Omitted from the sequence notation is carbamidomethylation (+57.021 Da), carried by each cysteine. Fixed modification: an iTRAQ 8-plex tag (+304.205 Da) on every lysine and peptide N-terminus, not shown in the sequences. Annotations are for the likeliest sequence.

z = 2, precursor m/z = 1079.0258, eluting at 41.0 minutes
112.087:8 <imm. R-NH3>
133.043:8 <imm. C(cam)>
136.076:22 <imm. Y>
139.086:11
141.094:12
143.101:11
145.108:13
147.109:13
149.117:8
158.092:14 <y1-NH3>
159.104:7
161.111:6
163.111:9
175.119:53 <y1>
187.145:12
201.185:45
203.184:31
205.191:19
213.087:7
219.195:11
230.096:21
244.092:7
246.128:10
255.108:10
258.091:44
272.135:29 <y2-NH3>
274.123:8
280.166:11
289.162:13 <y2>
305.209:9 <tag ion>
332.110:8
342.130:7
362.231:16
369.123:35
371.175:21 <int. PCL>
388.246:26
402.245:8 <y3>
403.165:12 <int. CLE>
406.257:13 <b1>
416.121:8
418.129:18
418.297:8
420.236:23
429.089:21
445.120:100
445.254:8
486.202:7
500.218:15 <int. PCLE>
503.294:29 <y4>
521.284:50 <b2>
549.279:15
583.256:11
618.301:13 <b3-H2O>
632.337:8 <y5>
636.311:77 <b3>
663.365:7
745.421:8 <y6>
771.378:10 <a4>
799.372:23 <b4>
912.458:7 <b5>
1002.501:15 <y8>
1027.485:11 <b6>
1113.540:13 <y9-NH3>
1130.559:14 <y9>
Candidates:
1) TDDYLDQPCLETINR - 0.99
PTMs: only the fixed ones
Calculated mass: 2156.0363 Da
Mass error: +0.4 ppm
Backbone bonds with an ion: 13 of 14
Residues whose order the peaks leave open: P8-C9

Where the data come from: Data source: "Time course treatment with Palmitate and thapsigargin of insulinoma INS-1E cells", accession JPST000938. The biological material was derived from Rattus rattus. The sample: material: INS-1E insulinoma cells; strain: INS-1E. enzyme=trypsin. Instrument used: LTQ Orbitrap Velos. Fragmentation used: HCD.